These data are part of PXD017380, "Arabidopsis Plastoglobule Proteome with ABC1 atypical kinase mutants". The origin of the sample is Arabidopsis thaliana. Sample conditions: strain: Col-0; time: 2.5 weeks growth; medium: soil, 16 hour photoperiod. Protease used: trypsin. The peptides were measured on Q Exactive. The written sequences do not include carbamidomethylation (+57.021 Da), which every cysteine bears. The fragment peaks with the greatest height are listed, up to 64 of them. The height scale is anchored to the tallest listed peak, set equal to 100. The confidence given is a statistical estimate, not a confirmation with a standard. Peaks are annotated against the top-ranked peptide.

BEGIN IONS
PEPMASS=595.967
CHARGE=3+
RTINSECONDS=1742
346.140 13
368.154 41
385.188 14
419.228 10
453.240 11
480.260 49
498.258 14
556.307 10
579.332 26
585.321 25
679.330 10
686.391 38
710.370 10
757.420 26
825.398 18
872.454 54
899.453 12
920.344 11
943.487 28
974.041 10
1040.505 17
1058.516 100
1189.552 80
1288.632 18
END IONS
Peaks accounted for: y6 (686.391), y7 +A (757.420), y8 +D (872.454), y9 +A (943.487), y10 +D (1058.516), y11 +M (1189.552), y12 +V (1288.632), b5 (385.188), b6 +I (498.258), y10-H2O (1040.505), b5-NH3 (368.154), b6-H2O (480.260), b7-H2O (579.332), b8-H2O (710.370), b9-H2O (825.398)
Candidate: QAGGAIVMDADATSTLHK 90%
Monoisotopic mass: 1784.8727 Da
Explained intensity: 82%
Backbone bonds with an ion: 8 of 17
Stretches of unproven order: Q1-A5, T13-K18